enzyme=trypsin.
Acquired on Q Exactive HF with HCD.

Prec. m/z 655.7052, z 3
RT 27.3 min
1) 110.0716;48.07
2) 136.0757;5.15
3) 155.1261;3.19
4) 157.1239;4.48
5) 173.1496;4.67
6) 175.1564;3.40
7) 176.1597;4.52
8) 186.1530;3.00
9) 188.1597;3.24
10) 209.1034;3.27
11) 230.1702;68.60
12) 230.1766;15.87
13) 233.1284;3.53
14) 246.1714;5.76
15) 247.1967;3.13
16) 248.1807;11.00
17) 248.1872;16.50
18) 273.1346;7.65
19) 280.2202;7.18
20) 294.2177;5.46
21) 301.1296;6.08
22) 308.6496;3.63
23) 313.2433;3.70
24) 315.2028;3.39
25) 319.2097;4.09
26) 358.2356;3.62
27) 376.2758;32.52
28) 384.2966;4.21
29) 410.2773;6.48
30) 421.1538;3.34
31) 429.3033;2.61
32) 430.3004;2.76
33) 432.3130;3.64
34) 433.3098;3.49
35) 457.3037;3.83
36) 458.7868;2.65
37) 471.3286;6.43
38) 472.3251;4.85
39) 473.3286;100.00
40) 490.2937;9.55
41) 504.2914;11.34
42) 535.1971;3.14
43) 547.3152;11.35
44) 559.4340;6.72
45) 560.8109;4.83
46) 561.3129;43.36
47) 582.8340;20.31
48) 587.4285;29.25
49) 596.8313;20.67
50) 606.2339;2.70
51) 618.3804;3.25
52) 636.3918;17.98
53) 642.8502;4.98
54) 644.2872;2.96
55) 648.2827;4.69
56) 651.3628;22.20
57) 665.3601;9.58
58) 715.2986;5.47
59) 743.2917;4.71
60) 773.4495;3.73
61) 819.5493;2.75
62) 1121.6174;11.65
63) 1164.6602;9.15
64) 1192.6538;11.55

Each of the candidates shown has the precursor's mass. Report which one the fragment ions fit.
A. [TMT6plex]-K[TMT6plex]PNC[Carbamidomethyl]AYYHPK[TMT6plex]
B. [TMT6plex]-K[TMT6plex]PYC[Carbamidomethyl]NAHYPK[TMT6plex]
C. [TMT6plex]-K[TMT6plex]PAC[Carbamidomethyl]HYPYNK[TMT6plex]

Choose B, [TMT6plex]-K[TMT6plex]PYC[Carbamidomethyl]NAHYPK[TMT6plex].

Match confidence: 0.99
Peak labels: 110.0716 (Imm-H), 136.0757 (Imm-Y), 209.1034 (int. AH), 230.1702 (tag ion), 273.1346 (int. HY-CO), 294.2177 (b1++), 301.1296 (int. HY), 376.2758 (y1), 421.1538 (int. PYC[Carbamidomethyl]), 473.3286 (y2), 504.2914 (b4++), 535.1971 (int. PYC[Carbamidomethyl]N), 559.4340 (a1), 561.3129 (b5++), 587.4285 (b1), 596.8313 (b6++), 606.2339 (int. PYC[Carbamidomethyl]NA), 618.3804 (y3-H2O), 636.3918 (y3), 665.3601 (b7++), 743.2917 (int. PYC[Carbamidomethyl]NAH), 773.4495 (y4), 819.5493 (a3), 1121.6174 (b5), 1164.6602 (a6), 1192.6538 (b6)